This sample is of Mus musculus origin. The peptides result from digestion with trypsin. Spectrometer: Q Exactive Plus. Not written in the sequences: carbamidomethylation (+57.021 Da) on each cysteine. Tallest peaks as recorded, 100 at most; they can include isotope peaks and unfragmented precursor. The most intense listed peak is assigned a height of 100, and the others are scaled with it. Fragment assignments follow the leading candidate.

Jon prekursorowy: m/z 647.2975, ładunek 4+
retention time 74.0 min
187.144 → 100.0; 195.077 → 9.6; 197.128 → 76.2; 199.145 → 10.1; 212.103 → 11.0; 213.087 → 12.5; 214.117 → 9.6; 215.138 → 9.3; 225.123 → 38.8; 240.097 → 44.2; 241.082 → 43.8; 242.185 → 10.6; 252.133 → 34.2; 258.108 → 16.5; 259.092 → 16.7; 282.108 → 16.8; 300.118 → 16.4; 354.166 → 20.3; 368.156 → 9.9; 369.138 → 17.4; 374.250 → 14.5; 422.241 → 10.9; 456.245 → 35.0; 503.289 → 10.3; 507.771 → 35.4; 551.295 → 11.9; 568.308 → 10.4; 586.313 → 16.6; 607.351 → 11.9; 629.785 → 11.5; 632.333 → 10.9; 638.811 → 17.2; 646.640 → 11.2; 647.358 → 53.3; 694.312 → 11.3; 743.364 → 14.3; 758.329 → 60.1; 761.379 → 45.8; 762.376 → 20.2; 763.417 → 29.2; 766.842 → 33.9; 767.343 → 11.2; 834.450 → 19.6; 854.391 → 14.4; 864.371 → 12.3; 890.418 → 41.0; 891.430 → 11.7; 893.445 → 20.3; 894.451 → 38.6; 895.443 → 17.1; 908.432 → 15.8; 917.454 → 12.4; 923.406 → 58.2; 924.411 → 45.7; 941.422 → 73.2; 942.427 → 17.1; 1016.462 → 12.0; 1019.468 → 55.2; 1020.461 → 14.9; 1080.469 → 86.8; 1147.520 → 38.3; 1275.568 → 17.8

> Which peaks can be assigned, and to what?
a2: 197.13
b2: 225.12
internal QE-H2O: 240.10
internal EE-H2O: 241.08
internal QE: 258.11
internal EE: 259.09
b3: 354.17
y3: 374.25
y4: 503.29
y10-NH3++: 629.79
y5: 632.33
y11-NH3++: 694.31
y6-H2O: 743.36
y12-NH3++: 758.33
y6: 761.38
y6 iso1: 762.38
y12++: 766.84
y12++ iso1: 767.34
b7: 854.39
y7: 890.42
b8-H2O: 923.41
b8-H2O iso1: 924.41
b8: 941.42
b8 iso1: 942.43
y8: 1019.47
y9: 1147.52
y10: 1275.57

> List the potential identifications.
(pyro)-QLEEEKNSLQEQQEEEEEARK
Estimated confidence: 99%

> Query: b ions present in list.
b2, b3, b7 and b8.

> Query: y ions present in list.
y3, y4, y5, y6, y7, y8, y9, y10 and y12.

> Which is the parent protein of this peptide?
Myosin-10 (Myh10, Q61879), residues 1340 to 1360.